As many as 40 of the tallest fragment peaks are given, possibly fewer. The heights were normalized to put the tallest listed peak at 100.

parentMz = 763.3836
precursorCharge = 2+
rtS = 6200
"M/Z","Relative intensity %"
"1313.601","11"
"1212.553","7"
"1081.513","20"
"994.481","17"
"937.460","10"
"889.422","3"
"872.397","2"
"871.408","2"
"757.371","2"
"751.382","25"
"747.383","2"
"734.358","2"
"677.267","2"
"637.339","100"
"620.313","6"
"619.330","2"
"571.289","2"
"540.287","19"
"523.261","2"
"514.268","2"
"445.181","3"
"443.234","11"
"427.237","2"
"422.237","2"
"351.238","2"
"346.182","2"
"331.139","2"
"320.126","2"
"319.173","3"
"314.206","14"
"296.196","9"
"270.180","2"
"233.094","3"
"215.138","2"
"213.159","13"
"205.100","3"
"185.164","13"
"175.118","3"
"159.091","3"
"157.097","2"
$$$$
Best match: VLTMSGWNPPPGNR, probability 99%
Mods: none | Calculated mass: 1524.7507 Da | Backbone bonds with an ion: 11 of 13 | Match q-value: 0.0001
What each peak is:
159.091  Imm-W
175.118  y1
185.164  a2
205.100  internal TM-CO
213.159  b2
215.138  internal LT
233.094  internal TM
296.196  b3-H2O
314.206  b3
320.126  internal TMS
331.139  internal SGW
346.182  y3
427.237  b4-H2O
443.234  y4
445.181  internal SGWN
514.268  b5-H2O
523.261  y5-NH3
540.287  y5
571.289  b6-H2O
620.313  y6-NH3
637.339  y6
734.358  y7-NH3
751.382  y7
757.371  b7-H2O
871.408  b8-H2O
872.397  b8-NH3
889.422  b8
937.460  y8
994.481  y9
1081.513  y10
1212.553  y11
1313.601  y12

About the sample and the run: Species in the dataset: Homo sapiens and Mus musculus. For digestion, trypsin was used. Measurements were performed with Q Exactive as the instrument.